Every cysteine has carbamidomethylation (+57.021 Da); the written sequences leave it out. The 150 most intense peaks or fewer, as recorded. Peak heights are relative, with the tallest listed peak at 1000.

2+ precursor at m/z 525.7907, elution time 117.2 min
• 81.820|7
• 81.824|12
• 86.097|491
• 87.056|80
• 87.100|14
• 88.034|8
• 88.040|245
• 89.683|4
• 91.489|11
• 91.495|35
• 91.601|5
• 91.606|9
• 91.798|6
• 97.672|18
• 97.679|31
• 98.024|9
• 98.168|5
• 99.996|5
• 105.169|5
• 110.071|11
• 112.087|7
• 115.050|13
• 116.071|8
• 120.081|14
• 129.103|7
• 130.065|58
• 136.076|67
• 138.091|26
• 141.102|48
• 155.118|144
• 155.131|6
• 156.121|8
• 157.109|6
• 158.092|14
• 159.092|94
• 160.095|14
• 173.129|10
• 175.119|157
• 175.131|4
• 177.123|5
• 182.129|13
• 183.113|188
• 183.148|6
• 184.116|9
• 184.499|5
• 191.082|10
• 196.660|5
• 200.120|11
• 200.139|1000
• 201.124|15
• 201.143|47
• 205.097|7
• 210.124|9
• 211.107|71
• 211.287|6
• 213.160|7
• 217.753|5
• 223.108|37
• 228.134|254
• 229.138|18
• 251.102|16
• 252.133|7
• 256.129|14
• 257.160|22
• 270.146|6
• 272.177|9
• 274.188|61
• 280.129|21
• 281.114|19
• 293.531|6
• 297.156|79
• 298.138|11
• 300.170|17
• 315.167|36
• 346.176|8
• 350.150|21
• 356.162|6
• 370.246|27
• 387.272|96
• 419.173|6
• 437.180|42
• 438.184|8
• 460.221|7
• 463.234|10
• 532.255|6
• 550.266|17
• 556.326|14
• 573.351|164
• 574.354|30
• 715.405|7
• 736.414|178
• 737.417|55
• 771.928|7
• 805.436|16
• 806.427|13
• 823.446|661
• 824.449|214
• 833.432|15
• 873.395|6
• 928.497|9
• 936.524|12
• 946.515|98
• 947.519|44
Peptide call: NLSYWLVR (confidence 0.99)
Modified residues: none
Molecular formula: C50H75N13O12
Calculated monoisotopic mass: 1049.5658 Da
Mass error: +1.0 ppm
Explained intensity: 80%
Cleavages seen: 7 of 7
Species: Leishmania tarentolae
Neutral mass: 1049.567 Da
Residues whose order the peaks leave open: none
Peaks accounted for:
mz,ion
86.097,imm L/I
87.056,a1
87.100,imm L/I M+1
112.087,imm R-NH3
136.076,imm Y
157.109,y1-H2O
158.092,y1-NH3
159.092,imm W
160.095,imm W M+1
173.129,internal LS-CO
175.119,y1
183.113,internal LS-H2O
184.116,internal LS-H2O M+1
200.139,a2
201.124,internal LS
201.143,a2 M+1
210.124,b2-H2O
211.107,b2-NH3
213.160,internal LV
223.108,internal SY-CO
228.134,b2
229.138,b2 M+1
251.102,internal SY
257.160,y2-NH3
272.177,internal WL-CO
274.188,y2
297.156,b3-H2O
298.138,b3-NH3
300.170,internal WL
315.167,b3
350.150,internal YW
370.246,y3-NH3
387.272,y3
419.173,internal SYW-H2O
437.180,internal SYW
438.184,internal SYW M+1
460.221,b4-H2O
463.234,internal YWL
550.266,internal LSYW
556.326,y4-NH3
573.351,y4
574.354,y4 M+1
736.414,y5
737.417,y5 M+1
805.436,y6-H2O
806.427,y6-NH3
823.446,y6
824.449,y6 M+1
936.524,y7

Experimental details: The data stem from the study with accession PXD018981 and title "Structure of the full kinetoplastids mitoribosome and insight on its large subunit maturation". The study covers Leishmania tarentolae and Trypanosoma cruzi cruzi. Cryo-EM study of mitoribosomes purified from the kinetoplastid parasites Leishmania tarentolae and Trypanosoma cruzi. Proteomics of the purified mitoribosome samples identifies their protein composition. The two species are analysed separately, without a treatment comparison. Protease used: trypsin. The spectra come from Q Exactive, and fragmentation was by HCD.